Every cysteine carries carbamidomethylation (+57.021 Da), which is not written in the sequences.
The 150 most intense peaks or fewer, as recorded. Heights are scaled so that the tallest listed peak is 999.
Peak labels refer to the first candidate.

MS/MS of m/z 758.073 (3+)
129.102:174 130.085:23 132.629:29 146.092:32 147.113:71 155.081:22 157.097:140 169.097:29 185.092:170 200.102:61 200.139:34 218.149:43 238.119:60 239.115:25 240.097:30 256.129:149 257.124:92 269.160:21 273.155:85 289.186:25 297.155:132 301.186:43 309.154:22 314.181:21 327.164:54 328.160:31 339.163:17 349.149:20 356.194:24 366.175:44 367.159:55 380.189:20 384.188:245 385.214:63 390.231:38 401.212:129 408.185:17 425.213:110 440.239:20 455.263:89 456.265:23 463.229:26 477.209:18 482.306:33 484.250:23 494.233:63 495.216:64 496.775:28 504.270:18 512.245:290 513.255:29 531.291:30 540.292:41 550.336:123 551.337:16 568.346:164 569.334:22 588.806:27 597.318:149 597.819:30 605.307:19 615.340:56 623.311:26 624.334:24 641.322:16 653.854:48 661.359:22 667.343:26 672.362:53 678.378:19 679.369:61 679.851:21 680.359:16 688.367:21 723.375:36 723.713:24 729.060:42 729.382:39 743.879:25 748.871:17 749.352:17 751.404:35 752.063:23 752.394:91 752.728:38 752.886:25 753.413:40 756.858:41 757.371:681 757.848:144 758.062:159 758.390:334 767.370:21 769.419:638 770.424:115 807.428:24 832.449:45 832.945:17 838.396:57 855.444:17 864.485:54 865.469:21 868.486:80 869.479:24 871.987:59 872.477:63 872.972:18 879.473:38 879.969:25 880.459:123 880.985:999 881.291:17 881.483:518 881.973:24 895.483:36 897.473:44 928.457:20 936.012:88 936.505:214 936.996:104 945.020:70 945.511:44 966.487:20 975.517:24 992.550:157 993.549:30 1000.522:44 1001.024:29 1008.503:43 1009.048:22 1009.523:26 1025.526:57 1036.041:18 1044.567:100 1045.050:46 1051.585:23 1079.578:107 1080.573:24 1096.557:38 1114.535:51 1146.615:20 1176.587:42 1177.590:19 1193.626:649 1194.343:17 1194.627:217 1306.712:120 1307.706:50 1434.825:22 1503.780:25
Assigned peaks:
| m/z | ion |
|---|---|
| 129.102 | y1-H2O |
| 130.085 | y1-NH3 |
| 147.113 | y1 |
| 155.081 | internal PG |
| 157.097 | a2 |
| 169.097 | internal PA |
| 185.092 | b2 |
| 200.102 | internal AQ |
| 200.139 | y2-H2O |
| 218.149 | y2 |
| 238.119 | b3-H2O |
| 256.129 | b3 |
| 257.124 | internal QQ |
| 289.186 | y3 |
| 297.155 | internal PAQ |
| 301.186 | internal TAK |
| 309.154 | internal PQT-H2O |
| 327.164 | internal PQT |
| 328.160 | internal AQQ |
| 356.194 | a4 |
| 366.175 | b4-H2O |
| 367.159 | b4-NH3 |
| 380.189 | internal QPGP |
| 384.188 | b4 |
| 385.214 | y8^2 |
| 390.231 | y4 |
| 425.213 | internal PAQQ |
| 440.239 | y9-H2O^2 |
| 484.250 | a5 |
| 494.233 | b5-H2O |
| 495.216 | b5-NH3 |
| 504.270 | y10-H2O^2 |
| 512.245 | b5 |
| 531.291 | b11-H2O^2 |
| 540.292 | b11^2 |
| 568.346 | internal PGTAKL |
| 588.806 | y12-NH3^2 |
| 597.318 | y12^2 |
| 597.819 | y12^2 13C |
| 615.340 | y6 |
| 624.334 | b13^2 |
| 653.854 | y13^2 |
| 672.362 | y7 |
| 679.369 | b14-H2O^2 |
| 679.851 | b14-NH3^2 |
| 688.367 | b14^2 |
| 729.060 | y22^3 |
| 743.879 | b15-NH3^2 |
| 749.352 | b8-H2O |
| 751.404 | y8-H2O |
| 752.063 | precursor-H2O^3 |
| 752.394 | b15^2 |
| 753.413 | y15^2 |
| 767.370 | b8 |
| 769.419 | y8 |
| 770.424 | y8 13C |
| 832.449 | y17^2 |
| 832.945 | y17^2 13C |
| 838.396 | b9 |
| 871.987 | y18-H2O^2 |
| 872.477 | y18-NH3^2 |
| 872.972 | y18-NH3^2 13C |
| 879.473 | y9-H2O |
| 880.459 | y9-NH3 |
| 880.985 | y18^2 |
| 881.483 | y18^2 13C |
| 897.473 | y9 |
| 936.012 | y19-H2O^2 |
| 936.505 | y19-NH3^2 |
| 945.020 | y19^2 |
| 966.487 | b10 |
| 1000.522 | y20-NH3^2 |
| 1001.024 | y20-NH3^2 13C |
| 1008.503 | y10-NH3 |
| 1009.048 | y20^2 |
| 1025.526 | y10 |
| 1036.041 | y21-NH3^2 |
| 1044.567 | y21^2 |
| 1051.585 | a11 |
| 1079.578 | b11 |
| 1080.573 | b11 13C |
| 1096.557 | y11 |
| 1176.587 | y12-NH3 |
| 1177.590 | y12-NH3 13C |
| 1193.626 | y12 |
| 1194.627 | y12 13C |
| 1306.712 | y13 |
| 1307.706 | y13 13C |
| 1434.825 | y14 |
| 1503.780 | b15 |
Best candidate: SPAQQPGTAKLPAQQPGPQTAAK (confident, 99%)
Molecular formula: C98H162N30O32
Bonds covered: 20 of 22
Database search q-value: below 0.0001
Neutral mass: 2271.197 Da

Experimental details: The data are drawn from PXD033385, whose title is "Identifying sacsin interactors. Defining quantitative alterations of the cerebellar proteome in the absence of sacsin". Organisms in this study: Homo sapiens and Mus musculus. Mouse cerebellum lysed in 8 M urea, in-solution trypsin digestion, label-free nLC-ESI-MS/MS on Orbitrap Exploris 480; sacsin immunoprecipitation eluates from differentiated SH-SY5Y cells analysed on Q Exactive HF. Proteins were cut into peptides with trypsin. The technique used to fragment the peptides was HCD.